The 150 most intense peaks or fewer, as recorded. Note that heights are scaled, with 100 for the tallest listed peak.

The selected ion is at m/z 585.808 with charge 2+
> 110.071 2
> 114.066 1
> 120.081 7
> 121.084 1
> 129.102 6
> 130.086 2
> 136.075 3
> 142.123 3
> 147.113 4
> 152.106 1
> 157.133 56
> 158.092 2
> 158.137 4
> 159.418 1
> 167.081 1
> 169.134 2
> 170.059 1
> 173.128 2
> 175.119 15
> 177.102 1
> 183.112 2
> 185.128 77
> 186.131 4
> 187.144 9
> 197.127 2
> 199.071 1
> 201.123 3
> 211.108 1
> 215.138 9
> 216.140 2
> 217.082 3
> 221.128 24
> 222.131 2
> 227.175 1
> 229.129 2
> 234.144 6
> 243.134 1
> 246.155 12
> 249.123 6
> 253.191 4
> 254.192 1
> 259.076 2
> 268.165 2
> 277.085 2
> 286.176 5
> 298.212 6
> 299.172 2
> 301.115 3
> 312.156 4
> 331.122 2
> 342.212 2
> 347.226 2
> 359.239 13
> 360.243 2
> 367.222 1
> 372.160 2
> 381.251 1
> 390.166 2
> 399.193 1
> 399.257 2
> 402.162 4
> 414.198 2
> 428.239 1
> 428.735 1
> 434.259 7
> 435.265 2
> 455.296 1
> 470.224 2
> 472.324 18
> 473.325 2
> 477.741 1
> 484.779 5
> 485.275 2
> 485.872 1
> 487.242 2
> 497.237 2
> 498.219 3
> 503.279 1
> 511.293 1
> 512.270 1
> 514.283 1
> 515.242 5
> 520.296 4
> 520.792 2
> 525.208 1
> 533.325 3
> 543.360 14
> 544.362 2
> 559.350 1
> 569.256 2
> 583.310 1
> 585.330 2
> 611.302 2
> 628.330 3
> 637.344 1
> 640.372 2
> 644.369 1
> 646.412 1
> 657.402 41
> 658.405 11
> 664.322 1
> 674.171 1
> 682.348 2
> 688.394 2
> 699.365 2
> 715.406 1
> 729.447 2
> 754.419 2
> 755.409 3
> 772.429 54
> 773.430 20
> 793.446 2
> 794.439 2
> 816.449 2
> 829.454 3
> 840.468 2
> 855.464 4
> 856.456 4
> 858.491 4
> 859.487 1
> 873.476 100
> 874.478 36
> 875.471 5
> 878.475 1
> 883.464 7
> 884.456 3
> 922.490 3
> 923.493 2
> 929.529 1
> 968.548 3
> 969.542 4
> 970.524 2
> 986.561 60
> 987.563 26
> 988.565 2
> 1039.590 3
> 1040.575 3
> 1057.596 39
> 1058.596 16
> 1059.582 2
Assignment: TFEM[+15.9949]LVSISK
Reliability: 0.90
Close rivals: -
Mods: oxidation on M4
Molecular formula: C52H87N11O17S
Theoretical neutral mass: 1169.6002 Da
Explained intensity: 10%
Cleavages seen: 8 of 9
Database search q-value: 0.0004
Neutral mass: 1169.601 Da
Stretches of unproven order: T1-F2
Interpreted peaks:
- Imm-F, 120.08
- Imm-F 13C, 121.08
- y1-H2O, 129.10
- y1-NH3, 130.09
- y1, 147.11
- a2, 221.13
- a2 13C, 222.13
- y2, 234.14
- b2, 249.12
- y3, 347.23
- y4, 434.26
- y4 13C, 435.27
- y5, 533.33
- y6, 646.41
- y7-CH4SO, 729.45
- y7, 793.45
- y8-CH4SO, 858.49
- y8-CH4SO 13C, 859.49
- y8, 922.49
- y8 13C, 923.49
Another precursor seems to contribute: IALTDNALIAR (2+, m/z 585.84): y1 175.12, b2 185.13, y2 246.16, b3 298.21, y3 359.24, b4 399.26, y4 472.32, b5 514.28, y5 543.36, b6 628.33, y6 657.40, b7 699.37, y7 772.43, y8 873.48, y9 986.56, y10 1057.60

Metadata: The digesting enzyme was trypsin. How were the spectra acquired? On Orbitrap Exploris 480, using HCD.